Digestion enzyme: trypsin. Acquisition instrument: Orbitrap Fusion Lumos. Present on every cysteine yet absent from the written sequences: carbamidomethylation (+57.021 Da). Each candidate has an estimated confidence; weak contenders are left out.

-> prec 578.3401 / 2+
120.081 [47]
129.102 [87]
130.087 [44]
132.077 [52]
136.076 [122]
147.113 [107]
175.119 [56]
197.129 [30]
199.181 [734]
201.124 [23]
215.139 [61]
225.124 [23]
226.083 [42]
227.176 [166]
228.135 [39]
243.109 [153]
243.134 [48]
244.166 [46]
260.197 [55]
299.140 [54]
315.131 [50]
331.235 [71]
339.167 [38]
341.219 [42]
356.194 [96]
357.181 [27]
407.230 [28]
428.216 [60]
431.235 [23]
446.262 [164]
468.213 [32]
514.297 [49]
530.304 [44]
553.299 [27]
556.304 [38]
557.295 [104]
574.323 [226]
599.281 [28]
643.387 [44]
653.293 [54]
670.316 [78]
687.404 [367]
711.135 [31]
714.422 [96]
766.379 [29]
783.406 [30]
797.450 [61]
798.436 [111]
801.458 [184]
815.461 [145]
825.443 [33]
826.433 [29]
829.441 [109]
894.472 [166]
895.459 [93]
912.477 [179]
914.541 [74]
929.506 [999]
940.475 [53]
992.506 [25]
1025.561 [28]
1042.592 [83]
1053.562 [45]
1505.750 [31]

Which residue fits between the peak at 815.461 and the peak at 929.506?
A difference of 114.045 is observed; it matches asparagine (N), residue mass 114.043.

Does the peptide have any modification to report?
None.

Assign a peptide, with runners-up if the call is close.
LINQLQDALK, 99%

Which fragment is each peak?
129.102 -> y1-H2O, 130.087 -> y1-NH3, 147.113 -> y1, 199.181 -> a2, 227.176 -> b2, 228.135 -> int IN, 243.109 -> int NQ, 260.197 -> y2, 315.131 -> int QDA, 331.235 -> y3, 341.219 -> b3, 356.194 -> int INQ, 428.216 -> int LQDA, 446.262 -> y4, 556.304 -> y5-H2O, 557.295 -> y5-NH3, 574.323 -> y5, 687.404 -> y6, 797.450 -> y7-H2O, 798.436 -> y7-NH3, 815.461 -> y7, 825.443 -> b7, 912.477 -> y8-NH3, 929.506 -> y8, 1025.561 -> y9-NH3, 1042.592 -> y9

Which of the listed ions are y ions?
y1, y2, y3, y4, y5, y6, y7, y8 and y9.

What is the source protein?
Uncharacterized protein (g.27100, A0A1B6GAV1, Cuerna arida), residues 157 to 166 (shared; other genes: 1).

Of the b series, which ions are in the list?
b2, b3 and b7.